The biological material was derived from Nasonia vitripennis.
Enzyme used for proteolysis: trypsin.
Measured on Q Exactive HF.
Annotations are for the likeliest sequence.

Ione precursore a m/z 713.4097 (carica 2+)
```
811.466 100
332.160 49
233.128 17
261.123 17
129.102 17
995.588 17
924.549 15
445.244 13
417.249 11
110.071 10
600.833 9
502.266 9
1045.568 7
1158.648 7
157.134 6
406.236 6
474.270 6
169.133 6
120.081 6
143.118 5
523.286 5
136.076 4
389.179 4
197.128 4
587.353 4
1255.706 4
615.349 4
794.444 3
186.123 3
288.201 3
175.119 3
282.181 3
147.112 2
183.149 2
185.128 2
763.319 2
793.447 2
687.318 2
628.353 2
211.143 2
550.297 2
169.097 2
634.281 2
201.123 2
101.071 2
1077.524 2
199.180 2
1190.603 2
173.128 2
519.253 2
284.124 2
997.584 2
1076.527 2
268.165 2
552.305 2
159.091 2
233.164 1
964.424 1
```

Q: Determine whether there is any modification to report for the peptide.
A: No, there is none to report.

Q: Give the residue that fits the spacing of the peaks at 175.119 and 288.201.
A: Measured gap 113.082 versus residue mass 113.084: a match to leucine or isoleucine (L/I).

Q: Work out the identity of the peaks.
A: y1 = 175.119; y2 = 288.201; y3 = 417.249; y7 = 811.466; y7^2+ = 406.236; y8 = 924.549; y9 = 995.588; y10 = 1158.648; y11 = 1255.706; y11^2+ = 628.353; b3 = 268.165; b5 = 502.266; b6 = 615.349; y7-NH3 = 794.444; a2 = 143.118; a5 = 474.270; a6 = 587.353; internal AL-CO = 157.134; internal IS-CO = 173.128; internal IP-CO = 183.149; internal AL = 185.128; internal IS = 201.123; internal IP = 211.143; internal PY-CO = 233.128; internal PY = 261.123; internal ALP = 282.181; internal PYA = 332.160; internal IPYA = 445.244; immonium Y = 136.076

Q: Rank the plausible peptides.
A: GIPYALPPISELR
Confidence: 0.99

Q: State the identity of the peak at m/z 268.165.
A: That's b3 at m/z 268.165, in other words the first 3 residues (GIP), charge 1+.